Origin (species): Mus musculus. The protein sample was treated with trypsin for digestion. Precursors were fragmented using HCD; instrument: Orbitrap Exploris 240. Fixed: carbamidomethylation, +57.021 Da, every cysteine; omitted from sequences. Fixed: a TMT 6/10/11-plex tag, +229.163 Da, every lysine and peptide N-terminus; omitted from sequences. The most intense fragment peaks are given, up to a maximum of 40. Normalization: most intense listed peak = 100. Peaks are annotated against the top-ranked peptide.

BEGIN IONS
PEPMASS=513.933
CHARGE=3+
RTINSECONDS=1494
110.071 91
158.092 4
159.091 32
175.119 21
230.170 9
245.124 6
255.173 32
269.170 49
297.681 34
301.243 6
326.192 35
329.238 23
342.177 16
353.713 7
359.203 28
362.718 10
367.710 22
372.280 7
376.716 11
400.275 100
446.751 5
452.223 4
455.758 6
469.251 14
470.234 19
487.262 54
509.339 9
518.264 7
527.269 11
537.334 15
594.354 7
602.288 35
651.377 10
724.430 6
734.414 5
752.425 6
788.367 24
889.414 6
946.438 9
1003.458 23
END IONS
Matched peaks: y1 +R (175.12), y3 +PS (359.20), y4 +Q (487.26), y5 +D (602.29), y6 +W (788.37), y7 +T (889.41), y8 +G (946.44), y9 +G (1003.46), b1 +V (329.24), b2 +A (400.28), b3 +H (537.33), b3++ (269.17), b4 +G (594.35), b4++ (297.68), b5 +G (651.38), b5++ (326.19), b6 +T (752.43), b6++ (376.72), b8++ +WD (527.27), y1-NH3 (158.09), y2-NH3 (245.12), y3-NH3 (342.18), y4-H2O (469.25), y4-NH3 (470.23), b6-H2O (734.41), b6-H2O++ (367.71), b8-H2O++ (518.26), a1 (301.24), a2 (372.28), a3 (509.34), a6 (724.43), immonium H (110.07), immonium W (159.09), tag ion (230.17)
Putative IDs: {"VAHGGTWDQPSR": "99%"}
Monoisotopic mass: 1538.7793 Da | Matched intensity: 92% | Bonds covered: 10 of 11 | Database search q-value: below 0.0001 | Measured neutral mass: 1538.777 Da | Stretches of unproven order: P10-S11